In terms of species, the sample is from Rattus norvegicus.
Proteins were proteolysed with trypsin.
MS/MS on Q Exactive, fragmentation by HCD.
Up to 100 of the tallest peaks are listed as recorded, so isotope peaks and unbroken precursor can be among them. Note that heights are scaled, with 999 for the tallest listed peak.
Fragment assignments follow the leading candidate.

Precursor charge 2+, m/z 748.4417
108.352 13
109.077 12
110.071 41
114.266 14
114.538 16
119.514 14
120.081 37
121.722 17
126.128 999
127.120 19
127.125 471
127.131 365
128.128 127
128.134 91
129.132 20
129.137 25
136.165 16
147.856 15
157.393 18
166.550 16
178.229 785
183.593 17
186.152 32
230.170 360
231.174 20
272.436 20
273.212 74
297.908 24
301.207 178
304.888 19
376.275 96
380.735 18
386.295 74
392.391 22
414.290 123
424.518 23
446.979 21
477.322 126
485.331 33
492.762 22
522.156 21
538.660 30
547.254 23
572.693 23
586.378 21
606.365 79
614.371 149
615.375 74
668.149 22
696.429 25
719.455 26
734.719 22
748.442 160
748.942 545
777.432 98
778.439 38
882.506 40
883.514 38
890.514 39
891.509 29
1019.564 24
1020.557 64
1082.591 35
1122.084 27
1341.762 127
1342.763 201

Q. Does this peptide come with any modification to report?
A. Yes. On the peptide: a TMT 6/10/11-plex tag on the N-terminus and a TMT 6/10/11-plex tag on K9.

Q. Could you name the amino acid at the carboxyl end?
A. It is lysine (K).

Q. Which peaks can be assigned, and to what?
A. 376.275: y1 +K(tmt), 477.322: y2 +T, 606.365: y3 +E, 719.455: y4 +L, 882.506: y5 +Y, 1082.591: y7 +AE, 301.207: b1 +(tmt)-A, 414.290: b2 +L, 485.331: b3 +A, 614.371: b4 +E, 777.432: b5 +Y, 890.514: b6 +L, 1019.564: b7 +E, 273.212: a1, 386.295: a2, 586.378: a4, 748.442: p++, 230.170: whole tag, 126.128: tag reporter, 127.120: tag reporter, 127.125: tag reporter, 127.131: tag reporter, 128.128: tag reporter, 128.134: tag reporter, 129.132: tag reporter, 129.137: tag reporter, 231.174: whole tag M+1, 615.375: b4 M+1, 778.439: b5 M+1, 883.514: y5 M+1

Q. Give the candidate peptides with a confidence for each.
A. (tmt)-ALAEYLETK(tmt) - 99%

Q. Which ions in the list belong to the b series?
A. b1, b2, b3, b4, b5, b6 and b7.